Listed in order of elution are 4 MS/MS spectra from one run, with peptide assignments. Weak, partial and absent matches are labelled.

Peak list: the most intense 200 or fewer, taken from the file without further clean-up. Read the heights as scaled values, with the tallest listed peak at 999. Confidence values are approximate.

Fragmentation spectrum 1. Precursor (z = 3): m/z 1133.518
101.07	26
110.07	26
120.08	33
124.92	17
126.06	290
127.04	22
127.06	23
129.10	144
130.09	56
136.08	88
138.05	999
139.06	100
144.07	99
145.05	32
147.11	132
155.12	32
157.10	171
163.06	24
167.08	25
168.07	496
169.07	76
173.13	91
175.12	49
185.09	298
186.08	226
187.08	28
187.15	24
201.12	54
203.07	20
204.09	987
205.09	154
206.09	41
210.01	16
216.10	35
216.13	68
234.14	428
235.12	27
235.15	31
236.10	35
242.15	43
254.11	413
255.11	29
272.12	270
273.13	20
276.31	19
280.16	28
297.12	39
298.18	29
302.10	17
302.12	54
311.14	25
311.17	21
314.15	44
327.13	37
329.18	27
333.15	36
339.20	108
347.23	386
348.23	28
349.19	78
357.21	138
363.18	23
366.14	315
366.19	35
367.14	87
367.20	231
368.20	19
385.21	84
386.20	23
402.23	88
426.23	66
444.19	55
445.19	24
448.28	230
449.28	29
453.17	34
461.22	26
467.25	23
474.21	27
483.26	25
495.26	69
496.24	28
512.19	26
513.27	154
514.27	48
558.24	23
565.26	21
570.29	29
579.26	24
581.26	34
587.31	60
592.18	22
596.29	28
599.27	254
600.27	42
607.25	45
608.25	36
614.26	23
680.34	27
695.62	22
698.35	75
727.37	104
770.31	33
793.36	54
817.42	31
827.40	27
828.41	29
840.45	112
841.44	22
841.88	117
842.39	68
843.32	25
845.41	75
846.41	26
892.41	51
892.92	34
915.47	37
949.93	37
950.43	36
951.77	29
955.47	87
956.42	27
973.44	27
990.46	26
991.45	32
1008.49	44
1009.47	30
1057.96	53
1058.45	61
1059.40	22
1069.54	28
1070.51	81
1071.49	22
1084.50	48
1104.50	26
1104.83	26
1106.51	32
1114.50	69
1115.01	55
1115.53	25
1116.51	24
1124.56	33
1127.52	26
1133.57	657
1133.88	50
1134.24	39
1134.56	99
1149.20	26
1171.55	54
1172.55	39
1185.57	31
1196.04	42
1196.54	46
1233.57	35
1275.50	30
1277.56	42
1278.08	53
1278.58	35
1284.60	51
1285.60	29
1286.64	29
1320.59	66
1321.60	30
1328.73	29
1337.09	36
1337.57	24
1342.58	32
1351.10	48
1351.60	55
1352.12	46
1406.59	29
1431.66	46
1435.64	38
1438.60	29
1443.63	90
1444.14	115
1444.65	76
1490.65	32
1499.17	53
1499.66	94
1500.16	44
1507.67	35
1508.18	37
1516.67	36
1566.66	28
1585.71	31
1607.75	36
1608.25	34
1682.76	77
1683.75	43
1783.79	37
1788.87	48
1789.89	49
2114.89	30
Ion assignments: 147.11 (y1) | 234.14 (y2) | 347.23 (y3) | 448.28 (y4) | 599.27 (y5) | 727.37 (y6) | 840.45 (y7) | 955.47 (y8) | 1070.51 (y9) | 1233.57 (y10) | 1320.59 (y11) | 1585.71 (y13) | 793.36 (y13^2+) | 1682.76 (y14) | 841.88 (y14^2+) | 1783.79 (y15) | 892.41 (y15^2+) | 949.93 (y16^2+) | 2114.89 (y18) | 1057.96 (y18^2+) | 1114.50 (y19^2+) | 1196.04 (y20^2+) | 1277.56 (y21^2+) | 1351.10 (y22^2+) | 1443.63 (y24^2+) | 1507.67 (y25^2+) | 1607.75 (y27^2+) | 1104.50 (y28^3+) | 185.09 (b2) | 272.12 (b3) | 385.21 (b4) | 513.27 (b5) | 570.29 (b6) | 698.35 (b7) | 845.41 (b8) | 1008.49 (b9) | 1171.55 (b10) | 1284.60 (b11) | 129.10 (y1-18) | 130.09 (y1-17) | 216.13 (y2-18) | 581.26 (y5-18) | 1431.66 (y12-17) | 1342.58 (y22-17^2+) | 1499.17 (y25-17^2+) | 167.08 (b2-18) | 254.11 (b3-18) | 367.20 (b4-18) | 495.26 (b5-18) | 496.24 (b5-17) | 680.34 (b7-18) | 827.40 (b8-18) | 990.46 (b9-18) | 991.45 (b9-17) | 157.10 (a2) | 357.21 (a4) | 817.42 (a8) | 1127.52 (p-18^3+) | 173.13 (internal-SI-28) | 201.12 (internal-SI) | 216.10 (internal-QS) | 235.12 (internal-PH) | 242.15 (internal-IQ) | 280.16 (internal-PSI-18) | 298.18 (internal-PSI) | 311.14 (internal-FY) | 314.15 (internal-QGQ) | 327.13 (internal-YY) | 329.18 (internal-SIQ) | 333.15 (internal-GQF) | 363.18 (internal-PHQ) | 386.20 (internal-SIQG) | 426.23 (internal-PSIQ) | 453.17 (internal-C[Trioxidation]TLS) | 474.21 (internal-FYY) | 101.07 (Imm-Q) | 110.07 (Imm-H) | 120.08 (Imm-F) | 136.08 (Imm-Y) | 235.15 (y2 isotope) | 255.11 (b3-18 isotope) | 273.13 (b3 isotope) | 348.23 (y3 isotope) | 449.28 (y4 isotope) | 514.27 (b5 isotope) | 600.27 (y5 isotope) | 828.41 (b8-18 isotope) | 842.39 (y14^2+ isotope) | 950.43 (y16^2+ isotope) | 1104.83 (y28^3+ isotope) | 1115.01 (y19^2+ isotope) | 1172.55 (b10 isotope) | 1196.54 (y20^2+ isotope) | 1285.60 (b11 isotope) | 1321.60 (y11 isotope) | 1351.60 (y22^2+ isotope) | 1444.14 (y24^2+ isotope) | 1444.65 (y24^2+ 2nd isotope) | 1508.18 (y25^2+ isotope) | 1608.25 (y27^2+ isotope)
First choice: SPSIQGQFYYITDDTPHQSYDDLKC[Trioxidation]TLSK
Reliability: 0.90
Runners-up: none
Neutral mass: 3397.532 Da

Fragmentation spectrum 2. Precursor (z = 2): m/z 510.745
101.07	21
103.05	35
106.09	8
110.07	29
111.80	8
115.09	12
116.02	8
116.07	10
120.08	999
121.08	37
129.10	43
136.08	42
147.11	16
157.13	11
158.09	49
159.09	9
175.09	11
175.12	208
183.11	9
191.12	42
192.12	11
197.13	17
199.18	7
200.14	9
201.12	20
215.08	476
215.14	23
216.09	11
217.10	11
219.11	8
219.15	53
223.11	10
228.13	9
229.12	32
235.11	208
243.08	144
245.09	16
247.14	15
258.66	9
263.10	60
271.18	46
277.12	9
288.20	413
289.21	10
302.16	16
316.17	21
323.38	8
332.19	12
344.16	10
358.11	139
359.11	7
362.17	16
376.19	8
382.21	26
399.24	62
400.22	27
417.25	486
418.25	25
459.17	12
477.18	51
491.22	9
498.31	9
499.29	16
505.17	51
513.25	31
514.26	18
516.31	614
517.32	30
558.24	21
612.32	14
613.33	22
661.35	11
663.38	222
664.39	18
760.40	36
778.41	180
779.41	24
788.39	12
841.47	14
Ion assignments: 175.12 (y1) | 288.20 (y2) | 417.25 (y3) | 516.31 (y4) | 258.66 (y4^2+) | 663.38 (y5) | 332.19 (y5^2+) | 778.41 (y6) | 243.08 (b2) | 358.11 (b3) | 505.17 (b4) | 158.09 (y1-17) | 271.18 (y2-17) | 399.24 (y3-18) | 400.22 (y3-17) | 498.31 (y4-18) | 499.29 (y4-17) | 760.40 (y6-18) | 116.02 (a1) | 215.08 (a2) | 477.18 (a4) | 201.12 (internal-VE-28) | 219.15 (internal-FV-28) | 229.12 (internal-VE) | 235.11 (internal-DF-28) | 247.14 (internal-FV) | 263.10 (internal-DF) | 362.17 (internal-VDF) | 491.22 (internal-DFVE) | 120.08 (Imm-F) | 121.08 (Imm-F isotope) | 216.09 (a2 isotope) | 289.21 (y2 isotope) | 418.25 (y3 isotope) | 517.32 (y4 isotope) | 664.39 (y5 isotope) | 779.41 (y6 isotope)
First choice: C[Pyro-carbamidomethyl]VDFVEIR
Reliability: 0.75
Runners-up: none
Neutral mass: 1019.475 Da

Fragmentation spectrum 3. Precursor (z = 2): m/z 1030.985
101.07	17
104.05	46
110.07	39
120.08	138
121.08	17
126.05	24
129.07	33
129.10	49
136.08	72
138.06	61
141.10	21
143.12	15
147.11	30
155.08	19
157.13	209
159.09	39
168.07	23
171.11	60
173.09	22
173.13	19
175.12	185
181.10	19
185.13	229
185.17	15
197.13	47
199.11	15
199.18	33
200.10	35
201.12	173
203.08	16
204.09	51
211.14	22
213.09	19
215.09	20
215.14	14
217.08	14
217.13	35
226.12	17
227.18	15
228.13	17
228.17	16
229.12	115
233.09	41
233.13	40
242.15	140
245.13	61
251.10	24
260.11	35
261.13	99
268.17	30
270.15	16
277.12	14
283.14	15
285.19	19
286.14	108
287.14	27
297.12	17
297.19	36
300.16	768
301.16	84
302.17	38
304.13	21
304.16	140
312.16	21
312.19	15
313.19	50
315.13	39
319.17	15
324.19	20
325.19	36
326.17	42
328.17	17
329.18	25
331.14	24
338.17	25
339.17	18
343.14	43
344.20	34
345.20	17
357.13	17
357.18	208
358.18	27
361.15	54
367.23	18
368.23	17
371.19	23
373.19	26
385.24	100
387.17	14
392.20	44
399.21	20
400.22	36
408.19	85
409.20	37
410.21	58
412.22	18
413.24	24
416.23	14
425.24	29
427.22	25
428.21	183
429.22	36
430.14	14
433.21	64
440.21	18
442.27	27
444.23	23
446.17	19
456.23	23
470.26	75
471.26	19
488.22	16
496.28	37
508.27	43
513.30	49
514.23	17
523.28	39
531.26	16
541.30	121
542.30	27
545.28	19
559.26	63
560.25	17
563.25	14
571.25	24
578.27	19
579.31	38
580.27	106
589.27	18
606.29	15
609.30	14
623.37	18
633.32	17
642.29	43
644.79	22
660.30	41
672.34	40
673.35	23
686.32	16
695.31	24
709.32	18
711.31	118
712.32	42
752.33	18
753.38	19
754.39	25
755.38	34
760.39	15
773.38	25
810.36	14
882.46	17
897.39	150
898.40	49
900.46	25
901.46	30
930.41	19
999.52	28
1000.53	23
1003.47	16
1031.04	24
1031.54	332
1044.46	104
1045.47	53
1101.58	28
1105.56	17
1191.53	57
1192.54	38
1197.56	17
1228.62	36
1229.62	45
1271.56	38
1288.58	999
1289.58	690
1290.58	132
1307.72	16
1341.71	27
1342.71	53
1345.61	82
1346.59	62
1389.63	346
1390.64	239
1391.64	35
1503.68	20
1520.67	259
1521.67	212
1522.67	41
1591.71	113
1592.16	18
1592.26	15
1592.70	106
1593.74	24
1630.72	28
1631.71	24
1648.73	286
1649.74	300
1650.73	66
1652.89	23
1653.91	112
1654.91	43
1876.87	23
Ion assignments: 175.12 (y1) | 304.16 (y2) | 433.21 (y3) | 580.27 (y4) | 711.31 (y5) | 897.39 (y6) | 1044.46 (y7) | 1191.53 (y8) | 1288.58 (y9) | 644.79 (y9^2+) | 1389.63 (y10) | 695.31 (y10^2+) | 1520.67 (y11) | 1591.71 (y12) | 1648.73 (y13) | 185.13 (b2) | 300.16 (b3) | 413.24 (b4) | 470.26 (b5) | 541.30 (b6) | 672.34 (b7) | 773.38 (b8) | 287.14 (y2-17) | 563.25 (y4-17) | 1271.56 (y9-17) | 686.32 (y10-18^2+) | 752.33 (y11-17^2+) | 1630.72 (y13-18) | 930.41 (y15-17^2+) | 523.28 (b6-18) | 755.38 (b8-18) | 157.13 (a2) | 385.24 (a4) | 442.27 (a5) | 513.30 (a6) | 101.07 (internal-GA-28) | 129.07 (internal-GA) | 143.12 (internal-IG-28) | 171.11 (internal-IG) | 181.10 (internal-TP-18) | 199.11 (internal-TP) | 201.12 (internal-LD-28) | 203.08 (internal-AM) | 215.09 (internal-MT-18) | 217.13 (internal-PF-28) | 229.12 (internal-LD) | 233.09 (internal-MT) | 242.15 (internal-IGA) | 245.13 (internal-PF) | 260.11 (internal-GAM) | 277.12 (internal-FE) | 286.14 (internal-DIG) | 304.13 (internal-AMT) | 357.18 (internal-DIGA) | 361.15 (internal-GAMT) | 373.19 (internal-IGAM) | 392.20 (internal-PFF) | 578.27 (internal-PFFW) | 709.32 (internal-PFFWM) | 104.05 (Imm-M) | 120.08 (Imm-F) | 159.09 (Imm-W) | 121.08 (Imm-F isotope) | 301.16 (b3 isotope) | 471.26 (b5 isotope) | 542.30 (b6 isotope) | 673.35 (b7 isotope) | 712.32 (y5 isotope) | 898.40 (y6 isotope) | 1045.47 (y7 isotope) | 1289.58 (y9 isotope) | 1290.58 (y9 2nd isotope) | 1390.64 (y10 isotope) | 1391.64 (y10 2nd isotope) | 1521.67 (y11 isotope) | 1522.67 (y11 2nd isotope) | 1592.70 (y12 isotope) | 1649.74 (y13 isotope)
First choice: ALDIGAMTPFFWMFEER
Reliability: 0.99
Runners-up: none
Species: Mus musculus; Neutral mass: 2059.955 Da

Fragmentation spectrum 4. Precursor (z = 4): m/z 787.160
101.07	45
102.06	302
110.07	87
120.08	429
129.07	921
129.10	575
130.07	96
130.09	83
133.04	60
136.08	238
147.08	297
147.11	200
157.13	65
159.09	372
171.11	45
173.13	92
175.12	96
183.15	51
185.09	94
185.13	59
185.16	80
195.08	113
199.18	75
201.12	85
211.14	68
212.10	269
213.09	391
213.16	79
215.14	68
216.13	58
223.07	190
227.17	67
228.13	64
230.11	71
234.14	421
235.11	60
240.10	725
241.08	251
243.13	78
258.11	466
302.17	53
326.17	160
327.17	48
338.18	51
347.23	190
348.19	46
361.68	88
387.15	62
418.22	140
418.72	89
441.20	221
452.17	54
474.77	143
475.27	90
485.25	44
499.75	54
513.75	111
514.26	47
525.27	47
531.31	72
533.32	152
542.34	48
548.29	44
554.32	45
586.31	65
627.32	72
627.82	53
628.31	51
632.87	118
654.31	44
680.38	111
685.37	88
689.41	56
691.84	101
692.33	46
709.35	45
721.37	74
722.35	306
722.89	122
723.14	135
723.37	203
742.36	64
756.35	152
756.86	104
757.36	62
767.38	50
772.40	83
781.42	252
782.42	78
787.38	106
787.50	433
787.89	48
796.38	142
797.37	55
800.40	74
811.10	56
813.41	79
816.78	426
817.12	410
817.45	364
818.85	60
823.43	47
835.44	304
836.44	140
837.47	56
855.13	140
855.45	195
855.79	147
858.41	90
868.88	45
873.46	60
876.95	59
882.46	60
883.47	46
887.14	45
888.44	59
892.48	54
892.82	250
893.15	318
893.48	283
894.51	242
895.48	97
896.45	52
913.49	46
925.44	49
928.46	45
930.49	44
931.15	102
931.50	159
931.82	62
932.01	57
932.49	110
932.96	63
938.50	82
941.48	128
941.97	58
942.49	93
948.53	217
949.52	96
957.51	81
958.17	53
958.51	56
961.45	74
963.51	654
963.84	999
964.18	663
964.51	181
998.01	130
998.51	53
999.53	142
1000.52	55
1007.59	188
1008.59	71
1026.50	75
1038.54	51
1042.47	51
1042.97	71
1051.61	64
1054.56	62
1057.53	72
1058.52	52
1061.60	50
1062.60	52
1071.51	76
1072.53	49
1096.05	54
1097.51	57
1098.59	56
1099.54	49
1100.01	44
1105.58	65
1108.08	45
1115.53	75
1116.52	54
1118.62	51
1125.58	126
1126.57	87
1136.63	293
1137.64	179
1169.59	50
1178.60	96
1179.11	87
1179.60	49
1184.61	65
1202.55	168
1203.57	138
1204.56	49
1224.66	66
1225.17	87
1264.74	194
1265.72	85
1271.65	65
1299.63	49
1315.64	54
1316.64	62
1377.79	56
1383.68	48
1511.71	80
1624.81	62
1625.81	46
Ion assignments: 147.11 (y1) | 234.14 (y2) | 347.23 (y3) | 680.38 (y5) | 781.42 (y6) | 894.51 (y7) | 1007.59 (y8) | 1136.63 (y9) | 1264.74 (y10) | 632.87 (y10^2+) | 689.41 (y11^2+) | 1224.66 (y20^2+) | 816.78 (y20^3+) | 855.13 (y21^3+) | 892.82 (y22^3+) | 963.51 (y24^3+) | 258.11 (b2) | 691.84 (b12^2+) | 1000.52 (b25^3+) | 129.10 (y1-18) | 130.09 (y1-17) | 216.13 (y2-18) | 1118.62 (y9-18) | 240.10 (b2-18) | 241.08 (b2-17) | 452.17 (b4-18) | 1097.51 (b9-18) | 102.06 (a1) | 230.11 (a2) | 327.17 (a3) | 171.11 (internal-AV) | 173.13 (internal-LS-28) | 185.09 (internal-PD-28) | 199.18 (internal-II-28) | 201.12 (internal-LS) | 212.10 (internal-NP) | 213.09 (internal-PD) | 215.14 (internal-IT) | 227.17 (internal-II) | 228.13 (internal-VQ) | 243.13 (internal-EI) | 326.17 (internal-PDL) | 387.15 (internal-QEE) | 418.22 (internal-FRN) | 441.20 (internal-PDLN[Deamidated]) | 548.29 (internal-ITFW) | 654.31 (internal-PAVQEE) | 101.07 (Imm-Q) | 120.08 (Imm-F) | 159.09 (Imm-W) | 782.42 (y6 isotope) | 817.12 (y20^3+ isotope) | 817.45 (y20^3+ 2nd isotope) | 855.45 (y21^3+ isotope) | 855.79 (y21^3+ 2nd isotope) | 893.15 (y22^3+ isotope) | 893.48 (y22^3+ 2nd isotope) | 963.84 (y24^3+ isotope) | 964.18 (y24^3+ 2nd isotope) | 964.51 (y24^3+ 3rd isotope) | 1137.64 (y9 isotope) | 1225.17 (y20^2+ isotope)
First choice: EQPDLN[Deamidated]FRNPAVQEEIKEIITFWLSK
Reliability: 0.65
Runners-up: EQPDLNFRN[Deamidated]PAVQEEIKEIITFWLSK [0.30]
The fragments leave the site open.
Species: Mus musculus; Neutral mass: 3144.611 Da

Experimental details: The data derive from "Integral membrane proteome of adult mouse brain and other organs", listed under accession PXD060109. Biological source: Mus musculus. Membrane preparations extracted with 100 mM Na2CO3 pH 11, pellets solubilized in ComplexioLyte91, short SDS-PAGE, in-gel tryptic digestion; nanoLC C18 reversed-phase, LTQ Orbitrap XL (also Q Exactive HF-X), label-free quantification. Experimental condition: genotype: wild type; material: kidney; extract: integral membrane fraction (carbonate-extracted); time: adult. Cleavage enzyme: trypsin.